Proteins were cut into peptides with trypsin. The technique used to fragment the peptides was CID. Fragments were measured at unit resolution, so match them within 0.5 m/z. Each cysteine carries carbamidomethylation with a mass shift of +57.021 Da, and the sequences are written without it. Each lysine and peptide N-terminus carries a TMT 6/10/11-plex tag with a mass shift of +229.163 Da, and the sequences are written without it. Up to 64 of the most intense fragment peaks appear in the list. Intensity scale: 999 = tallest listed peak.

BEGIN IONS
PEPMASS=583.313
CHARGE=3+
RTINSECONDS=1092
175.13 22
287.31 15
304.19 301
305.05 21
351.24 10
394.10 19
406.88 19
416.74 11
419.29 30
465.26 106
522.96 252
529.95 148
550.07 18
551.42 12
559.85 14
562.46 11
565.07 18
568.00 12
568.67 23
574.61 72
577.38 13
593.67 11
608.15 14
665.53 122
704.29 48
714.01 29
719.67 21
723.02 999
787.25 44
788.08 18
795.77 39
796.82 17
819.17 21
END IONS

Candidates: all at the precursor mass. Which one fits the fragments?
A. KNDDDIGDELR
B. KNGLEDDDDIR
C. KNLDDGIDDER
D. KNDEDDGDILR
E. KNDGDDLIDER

Best fit: C
Matched b and y fragment ions: 3 for A, 3 for B, 13 for C, 4 for D and 7 for E.

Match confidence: 99%
Peak assignments: y1 (175.13), y2 (304.19), y3 (419.29), b4^2+ (465.26), b5^2+ (522.96), b8^2+ (665.53), y6 (704.29), b9-H2O^2+ (714.01), b9^2+ (723.02)